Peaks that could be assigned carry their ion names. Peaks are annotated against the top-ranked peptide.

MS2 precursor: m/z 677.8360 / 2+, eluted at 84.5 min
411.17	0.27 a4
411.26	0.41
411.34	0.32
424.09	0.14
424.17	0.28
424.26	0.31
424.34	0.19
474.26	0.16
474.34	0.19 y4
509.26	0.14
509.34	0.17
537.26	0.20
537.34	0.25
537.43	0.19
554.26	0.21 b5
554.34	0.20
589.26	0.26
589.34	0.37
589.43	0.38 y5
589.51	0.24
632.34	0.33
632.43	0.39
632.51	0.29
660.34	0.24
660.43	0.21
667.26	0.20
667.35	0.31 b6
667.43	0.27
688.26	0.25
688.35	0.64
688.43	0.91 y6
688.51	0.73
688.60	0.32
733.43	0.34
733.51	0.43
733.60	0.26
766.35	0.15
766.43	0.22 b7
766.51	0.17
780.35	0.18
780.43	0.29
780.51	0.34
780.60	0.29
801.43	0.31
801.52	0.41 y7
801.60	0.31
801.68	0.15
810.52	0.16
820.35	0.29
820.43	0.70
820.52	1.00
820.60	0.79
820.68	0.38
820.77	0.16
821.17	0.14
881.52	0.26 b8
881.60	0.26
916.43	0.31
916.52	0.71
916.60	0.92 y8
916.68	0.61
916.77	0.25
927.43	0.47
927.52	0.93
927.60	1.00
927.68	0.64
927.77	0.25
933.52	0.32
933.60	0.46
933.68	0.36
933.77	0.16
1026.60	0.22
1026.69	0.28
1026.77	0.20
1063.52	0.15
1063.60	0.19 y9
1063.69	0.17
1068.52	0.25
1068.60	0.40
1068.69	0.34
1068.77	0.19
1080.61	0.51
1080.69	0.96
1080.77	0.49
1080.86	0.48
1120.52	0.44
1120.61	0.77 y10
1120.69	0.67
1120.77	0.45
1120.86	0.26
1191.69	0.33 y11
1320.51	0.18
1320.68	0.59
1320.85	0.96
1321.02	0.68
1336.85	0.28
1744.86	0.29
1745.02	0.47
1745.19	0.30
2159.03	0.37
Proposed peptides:
1. YAGFDIVDDAIR, probable
Mods: none
Calculated monoisotopic mass: 1353.6565 Da
Error: +0.7 ppm
Matched intensity: 14%
Cleavages seen: 8 of 11
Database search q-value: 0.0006
Source protein: ribonucleoside-diphosphate reductase (nrdF, A0AAE2EI34)
Order not shown by the fragments: D9-R12

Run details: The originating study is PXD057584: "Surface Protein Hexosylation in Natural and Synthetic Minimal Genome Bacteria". The study covers Mycoplasmoides genitalium G37 and Mycoplasma mycoides subsp. capri str. GM12. The study tests whether the surface protein hexosylation system, which uses hexoses cleaved from exogenous oligosaccharides, is conserved in minimal-genome mycoplasmas, including the synthetic minimal bacterium JCVI-Syn3A. Membrane-enriched proteins were digested and analysed by LC-MS/MS to find hexosylated peptides and sites. Sample details: strain: JCVI-Syn3A; material: membrane-enriched cell fraction; genotype: synthetic minimal genome; medium: SP4 medium with 3 mg/mL maltose; time: stationary phase; extract: trypsin/Lys-C digest, C18 cleanup. The protease used was trypsin. Source instrument: LTQ Orbitrap Velos Pro. MS2 resolution: low (0.5 m/z tolerance).